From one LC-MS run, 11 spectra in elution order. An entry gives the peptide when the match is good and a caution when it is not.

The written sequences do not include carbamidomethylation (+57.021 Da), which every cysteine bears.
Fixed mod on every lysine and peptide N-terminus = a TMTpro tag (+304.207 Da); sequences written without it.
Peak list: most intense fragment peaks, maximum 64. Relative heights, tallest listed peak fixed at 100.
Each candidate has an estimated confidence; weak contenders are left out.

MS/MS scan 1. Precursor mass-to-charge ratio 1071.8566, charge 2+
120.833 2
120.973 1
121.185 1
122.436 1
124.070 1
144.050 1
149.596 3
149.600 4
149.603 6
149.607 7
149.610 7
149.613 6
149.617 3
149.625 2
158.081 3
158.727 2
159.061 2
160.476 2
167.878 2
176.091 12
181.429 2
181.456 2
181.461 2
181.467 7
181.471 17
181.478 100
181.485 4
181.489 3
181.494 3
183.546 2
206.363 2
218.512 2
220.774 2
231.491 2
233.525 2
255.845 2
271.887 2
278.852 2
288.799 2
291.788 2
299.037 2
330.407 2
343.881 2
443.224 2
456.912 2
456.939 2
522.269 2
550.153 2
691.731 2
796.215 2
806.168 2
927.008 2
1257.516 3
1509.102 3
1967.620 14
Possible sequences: no confident match
Observed mass: 2141.699 Da

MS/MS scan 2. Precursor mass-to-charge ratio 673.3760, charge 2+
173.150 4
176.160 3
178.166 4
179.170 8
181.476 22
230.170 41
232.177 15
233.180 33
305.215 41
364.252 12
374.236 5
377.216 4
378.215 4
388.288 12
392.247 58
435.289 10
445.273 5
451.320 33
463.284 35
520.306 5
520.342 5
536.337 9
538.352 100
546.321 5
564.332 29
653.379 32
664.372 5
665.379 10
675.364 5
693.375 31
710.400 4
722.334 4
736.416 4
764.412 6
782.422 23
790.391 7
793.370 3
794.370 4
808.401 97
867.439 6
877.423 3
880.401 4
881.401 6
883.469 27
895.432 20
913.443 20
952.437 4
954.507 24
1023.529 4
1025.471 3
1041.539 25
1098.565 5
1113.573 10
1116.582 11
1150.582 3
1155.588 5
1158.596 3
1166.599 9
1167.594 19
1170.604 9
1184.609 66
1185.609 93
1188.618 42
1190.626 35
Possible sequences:
  SATEDSK	75%
  anything else	25%
Observed mass: 1344.737 Da
Peak labels: 538.35 -> y2, 808.40 -> b5, 392.25 -> b1, 305.22 -> cleaved tag, 463.28 -> b2, 451.32 -> y1, 653.38 -> y3, 693.38 -> b4, 564.33 -> b3, 883.47 -> y5, 954.51 -> y6, 782.42 -> y4, 895.43 -> b6, 364.25 -> a1, 435.29 -> a2, 665.38 -> a4, 536.34 -> a3, 790.39 -> b5-H2O, 764.41 -> y4-H2O, 867.44 -> a6, 445.27 -> b2-H2O, 520.34 -> y2-H2O, 675.36 -> b4-H2O, 546.32 -> b3-H2O, 664.37 -> precursor-H2O++, 877.42 -> b6-H2O

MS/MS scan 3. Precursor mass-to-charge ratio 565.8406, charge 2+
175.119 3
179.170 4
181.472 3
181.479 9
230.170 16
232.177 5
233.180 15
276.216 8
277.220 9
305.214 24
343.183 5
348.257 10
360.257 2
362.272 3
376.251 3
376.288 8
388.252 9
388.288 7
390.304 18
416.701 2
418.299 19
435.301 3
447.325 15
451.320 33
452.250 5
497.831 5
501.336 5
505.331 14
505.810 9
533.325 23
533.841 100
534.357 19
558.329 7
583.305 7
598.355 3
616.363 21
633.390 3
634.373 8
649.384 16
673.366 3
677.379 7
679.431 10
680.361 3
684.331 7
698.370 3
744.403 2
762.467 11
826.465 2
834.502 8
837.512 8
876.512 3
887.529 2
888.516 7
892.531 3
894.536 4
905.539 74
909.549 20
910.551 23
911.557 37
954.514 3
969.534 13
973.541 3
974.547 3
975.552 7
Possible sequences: no peptide assigned
Observed mass: 1129.667 Da

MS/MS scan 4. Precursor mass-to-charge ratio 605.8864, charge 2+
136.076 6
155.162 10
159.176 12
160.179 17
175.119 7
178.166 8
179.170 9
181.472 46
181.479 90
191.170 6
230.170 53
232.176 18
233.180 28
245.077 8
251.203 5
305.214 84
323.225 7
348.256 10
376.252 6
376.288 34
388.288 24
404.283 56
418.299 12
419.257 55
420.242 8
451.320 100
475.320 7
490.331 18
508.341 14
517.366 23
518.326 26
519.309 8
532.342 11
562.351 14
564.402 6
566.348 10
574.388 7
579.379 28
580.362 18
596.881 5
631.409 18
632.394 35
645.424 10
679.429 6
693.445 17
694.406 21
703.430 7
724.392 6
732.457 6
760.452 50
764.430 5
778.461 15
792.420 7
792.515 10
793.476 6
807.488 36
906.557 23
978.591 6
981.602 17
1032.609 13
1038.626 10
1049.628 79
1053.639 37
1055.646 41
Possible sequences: no reliable match
Observed mass: 1209.758 Da

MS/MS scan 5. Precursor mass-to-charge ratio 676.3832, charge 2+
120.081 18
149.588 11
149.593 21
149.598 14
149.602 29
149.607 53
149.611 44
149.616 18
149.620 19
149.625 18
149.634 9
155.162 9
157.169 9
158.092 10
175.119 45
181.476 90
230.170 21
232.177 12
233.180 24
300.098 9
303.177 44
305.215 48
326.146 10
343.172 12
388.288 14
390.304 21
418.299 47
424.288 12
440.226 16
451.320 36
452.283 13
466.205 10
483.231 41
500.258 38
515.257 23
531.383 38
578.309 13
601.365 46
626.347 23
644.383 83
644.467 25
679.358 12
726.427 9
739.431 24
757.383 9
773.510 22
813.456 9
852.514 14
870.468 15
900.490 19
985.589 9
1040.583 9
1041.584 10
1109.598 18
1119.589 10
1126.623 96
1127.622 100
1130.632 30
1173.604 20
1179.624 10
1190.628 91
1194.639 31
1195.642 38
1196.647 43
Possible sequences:
  FSSLLPGGNR	75%
  anything else	25%
Observed mass: 1350.752 Da
Peak labels: 305.22 -> cleaved tag, 175.12 -> y1, 483.23 -> y5-NH3, 500.26 -> y5, 739.43 -> b4, 626.35 -> b3, 900.49 -> y9, 120.08 -> Imm-F, 852.51 -> b5, 452.28 -> b1, 424.29 -> a1, 158.09 -> y1-NH3, 813.46 -> y8, 726.43 -> y7

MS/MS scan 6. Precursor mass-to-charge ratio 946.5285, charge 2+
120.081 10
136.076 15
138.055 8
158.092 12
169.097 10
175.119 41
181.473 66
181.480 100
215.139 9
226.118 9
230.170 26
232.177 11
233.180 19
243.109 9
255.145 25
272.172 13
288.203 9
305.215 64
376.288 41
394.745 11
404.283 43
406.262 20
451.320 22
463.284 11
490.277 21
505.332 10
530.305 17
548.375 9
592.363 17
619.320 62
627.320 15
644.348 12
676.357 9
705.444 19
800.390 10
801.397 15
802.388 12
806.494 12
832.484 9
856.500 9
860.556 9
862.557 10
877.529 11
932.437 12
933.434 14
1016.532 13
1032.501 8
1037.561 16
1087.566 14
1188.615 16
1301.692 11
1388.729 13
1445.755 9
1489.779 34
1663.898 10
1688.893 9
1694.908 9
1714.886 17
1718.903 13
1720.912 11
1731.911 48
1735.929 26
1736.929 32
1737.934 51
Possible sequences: none found
Observed mass: 1891.042 Da

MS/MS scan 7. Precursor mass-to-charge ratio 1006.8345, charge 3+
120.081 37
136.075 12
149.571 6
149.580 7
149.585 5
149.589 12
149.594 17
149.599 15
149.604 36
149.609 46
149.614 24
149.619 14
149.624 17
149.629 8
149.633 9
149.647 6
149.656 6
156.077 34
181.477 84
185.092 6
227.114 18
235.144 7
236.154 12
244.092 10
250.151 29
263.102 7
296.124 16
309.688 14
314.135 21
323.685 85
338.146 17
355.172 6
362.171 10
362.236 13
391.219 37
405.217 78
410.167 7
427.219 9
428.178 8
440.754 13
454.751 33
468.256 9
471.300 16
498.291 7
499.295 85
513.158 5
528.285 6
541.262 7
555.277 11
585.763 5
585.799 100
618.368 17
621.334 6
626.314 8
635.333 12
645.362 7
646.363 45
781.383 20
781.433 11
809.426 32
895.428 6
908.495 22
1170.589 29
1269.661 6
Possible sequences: none found
Observed mass: 3017.482 Da

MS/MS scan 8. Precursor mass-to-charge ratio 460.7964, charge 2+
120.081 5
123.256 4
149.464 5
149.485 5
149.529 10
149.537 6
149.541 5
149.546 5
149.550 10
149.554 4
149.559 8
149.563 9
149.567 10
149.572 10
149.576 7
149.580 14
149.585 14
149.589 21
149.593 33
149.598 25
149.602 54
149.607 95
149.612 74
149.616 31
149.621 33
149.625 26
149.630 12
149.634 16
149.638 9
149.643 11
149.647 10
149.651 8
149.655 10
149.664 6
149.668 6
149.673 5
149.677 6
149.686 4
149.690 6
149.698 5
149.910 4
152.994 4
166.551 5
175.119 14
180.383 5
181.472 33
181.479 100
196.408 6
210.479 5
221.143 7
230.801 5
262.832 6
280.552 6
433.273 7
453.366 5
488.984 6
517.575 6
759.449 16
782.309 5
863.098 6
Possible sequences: unknown
Observed mass: 919.578 Da

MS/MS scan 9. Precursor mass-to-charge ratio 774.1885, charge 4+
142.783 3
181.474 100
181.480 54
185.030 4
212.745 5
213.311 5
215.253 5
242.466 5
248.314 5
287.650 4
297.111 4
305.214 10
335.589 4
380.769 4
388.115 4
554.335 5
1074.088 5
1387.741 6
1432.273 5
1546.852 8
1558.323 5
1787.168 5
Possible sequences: no reliable match
Observed mass: 3092.725 Da

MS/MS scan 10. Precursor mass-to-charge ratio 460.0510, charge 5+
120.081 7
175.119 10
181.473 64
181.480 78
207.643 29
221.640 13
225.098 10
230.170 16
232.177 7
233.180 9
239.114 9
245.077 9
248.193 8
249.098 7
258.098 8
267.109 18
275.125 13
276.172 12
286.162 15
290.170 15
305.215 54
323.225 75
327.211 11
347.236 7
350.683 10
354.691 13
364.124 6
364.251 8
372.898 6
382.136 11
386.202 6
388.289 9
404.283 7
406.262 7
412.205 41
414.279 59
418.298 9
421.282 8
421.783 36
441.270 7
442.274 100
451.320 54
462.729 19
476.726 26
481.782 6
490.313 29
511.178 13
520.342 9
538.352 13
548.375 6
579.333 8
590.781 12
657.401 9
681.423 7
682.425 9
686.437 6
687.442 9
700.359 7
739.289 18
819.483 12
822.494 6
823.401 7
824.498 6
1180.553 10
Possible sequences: none found
Observed mass: 2295.219 Da

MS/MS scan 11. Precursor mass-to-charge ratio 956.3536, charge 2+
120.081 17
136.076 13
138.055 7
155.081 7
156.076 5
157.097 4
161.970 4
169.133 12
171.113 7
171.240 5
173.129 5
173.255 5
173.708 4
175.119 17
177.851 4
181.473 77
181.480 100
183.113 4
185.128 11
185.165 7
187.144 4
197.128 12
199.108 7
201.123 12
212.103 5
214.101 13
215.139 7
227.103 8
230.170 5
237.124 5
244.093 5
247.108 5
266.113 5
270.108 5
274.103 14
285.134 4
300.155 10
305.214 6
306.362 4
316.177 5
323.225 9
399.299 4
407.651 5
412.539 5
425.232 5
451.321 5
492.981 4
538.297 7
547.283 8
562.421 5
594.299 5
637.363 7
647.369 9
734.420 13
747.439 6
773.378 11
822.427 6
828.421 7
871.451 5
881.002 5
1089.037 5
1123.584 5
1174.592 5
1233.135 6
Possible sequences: no reliable match
Observed mass: 1910.693 Da

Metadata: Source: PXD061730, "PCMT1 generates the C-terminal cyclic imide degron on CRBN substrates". The study covers Homo sapiens and Mus musculus. Urea lysis, reduction and alkylation, methanol-chloroform precipitation, Lys-C/trypsin digestion, TMTpro 16-plex labelling, high-pH reverse-phase fractionation into 20 pooled fractions, LC-MS/MS on an Orbitrap Eclipse. Sample conditions: run type: fraction series; material: hippocampus; tmt channels: wild type and Crbn knockout mice (4 each); fraction: 10. For digestion, trypsin was used. Tandem mass spectra were obtained on Orbitrap Eclipse by means of HCD fragmentation.